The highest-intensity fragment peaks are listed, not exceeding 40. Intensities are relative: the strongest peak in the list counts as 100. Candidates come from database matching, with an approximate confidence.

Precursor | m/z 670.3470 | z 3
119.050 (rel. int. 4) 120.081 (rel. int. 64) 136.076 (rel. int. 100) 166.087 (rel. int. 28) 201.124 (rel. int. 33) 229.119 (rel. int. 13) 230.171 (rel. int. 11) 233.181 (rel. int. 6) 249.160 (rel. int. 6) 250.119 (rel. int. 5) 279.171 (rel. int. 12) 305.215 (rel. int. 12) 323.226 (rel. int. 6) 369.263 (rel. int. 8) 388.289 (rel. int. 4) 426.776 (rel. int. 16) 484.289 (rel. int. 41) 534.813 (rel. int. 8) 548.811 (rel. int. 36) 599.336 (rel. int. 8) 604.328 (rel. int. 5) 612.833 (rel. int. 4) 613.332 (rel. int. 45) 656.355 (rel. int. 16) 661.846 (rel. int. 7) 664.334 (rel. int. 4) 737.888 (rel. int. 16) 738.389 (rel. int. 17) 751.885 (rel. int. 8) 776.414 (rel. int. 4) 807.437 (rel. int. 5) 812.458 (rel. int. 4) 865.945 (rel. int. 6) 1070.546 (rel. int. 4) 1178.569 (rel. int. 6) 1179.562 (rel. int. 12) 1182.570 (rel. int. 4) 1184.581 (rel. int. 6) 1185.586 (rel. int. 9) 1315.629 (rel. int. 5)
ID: [TMTpro]-K[TMTpro]DDEENYLDLF
Assignment confidence: 99%
Elemental formula: C78[13C]14H139N15[15N]4O30; Calculated monoisotopic mass: 2008.0286 Da; Precursor error: -4.7 ppm; Bond coverage: 8 of 10; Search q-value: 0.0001; Taxon: Homo sapiens; Measured neutral mass: 2008.019 Da; Order not shown by the fragments: N6-Y7, L8-D9
Fragment ions: [(120.081, "immonium F"), (136.076, "immonium Y"), (166.087, "y1"), (201.124, "internal-LD-CO"), (229.119, "internal-LD"), (279.171, "y2"), (305.215, "whole tag"), (369.263, "b1²⁺"), (426.776, "b2²⁺"), (484.289, "b3²⁺"), (548.811, "b4²⁺"), (604.328, "b5-H2O²⁺"), (613.332, "b5²⁺"), (661.846, "b6-NH3²⁺"), (751.885, "b7²⁺"), (865.945, "b9²⁺")]

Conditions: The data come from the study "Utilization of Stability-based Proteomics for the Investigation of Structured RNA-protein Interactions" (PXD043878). Organism of origin: Homo sapiens. Experimental condition: strain: LNCaP; material: nuclear lysate. Digested with trypsin. Data were collected with HCD fragmentation on Orbitrap Exploris 480.